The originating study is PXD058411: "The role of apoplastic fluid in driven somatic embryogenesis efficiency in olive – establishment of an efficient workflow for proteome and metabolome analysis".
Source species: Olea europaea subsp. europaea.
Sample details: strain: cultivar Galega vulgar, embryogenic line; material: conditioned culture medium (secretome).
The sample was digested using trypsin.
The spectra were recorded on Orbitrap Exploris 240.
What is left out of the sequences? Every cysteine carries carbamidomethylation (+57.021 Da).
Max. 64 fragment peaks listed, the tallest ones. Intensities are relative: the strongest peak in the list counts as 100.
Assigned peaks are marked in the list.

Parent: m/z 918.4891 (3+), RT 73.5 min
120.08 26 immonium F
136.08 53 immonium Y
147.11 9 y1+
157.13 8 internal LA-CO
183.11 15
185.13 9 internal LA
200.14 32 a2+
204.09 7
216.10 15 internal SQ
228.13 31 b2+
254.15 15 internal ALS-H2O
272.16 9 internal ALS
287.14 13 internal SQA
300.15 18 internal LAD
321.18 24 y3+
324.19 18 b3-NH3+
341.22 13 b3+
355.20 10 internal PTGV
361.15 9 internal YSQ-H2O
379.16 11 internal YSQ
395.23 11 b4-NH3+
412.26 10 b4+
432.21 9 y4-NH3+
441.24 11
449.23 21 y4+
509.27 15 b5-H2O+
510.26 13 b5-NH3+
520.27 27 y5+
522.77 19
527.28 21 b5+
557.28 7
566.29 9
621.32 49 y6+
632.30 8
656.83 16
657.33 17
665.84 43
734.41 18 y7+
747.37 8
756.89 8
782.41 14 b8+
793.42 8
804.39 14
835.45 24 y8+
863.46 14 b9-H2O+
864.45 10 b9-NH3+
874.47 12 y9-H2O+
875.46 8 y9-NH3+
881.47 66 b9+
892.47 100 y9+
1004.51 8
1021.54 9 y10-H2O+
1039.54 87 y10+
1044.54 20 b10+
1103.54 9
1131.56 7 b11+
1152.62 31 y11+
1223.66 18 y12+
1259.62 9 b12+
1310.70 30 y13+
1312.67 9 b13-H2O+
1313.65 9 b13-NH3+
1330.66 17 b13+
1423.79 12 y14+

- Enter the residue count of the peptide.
  27 residues in total.

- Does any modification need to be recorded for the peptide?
  No, there is none to report.

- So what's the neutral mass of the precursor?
  2752.445 Da, where the mass equals 3 times (m/z − 1.00728).

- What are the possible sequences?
  QVLADPTGVYSQALSALFGTLTAQSSK
Confidence in the match: 0.99
Other candidates: none

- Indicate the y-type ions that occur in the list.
  y1, y3, y4, y5, y6, y7, y8, y9, y10, y11, y12, y13 and y14.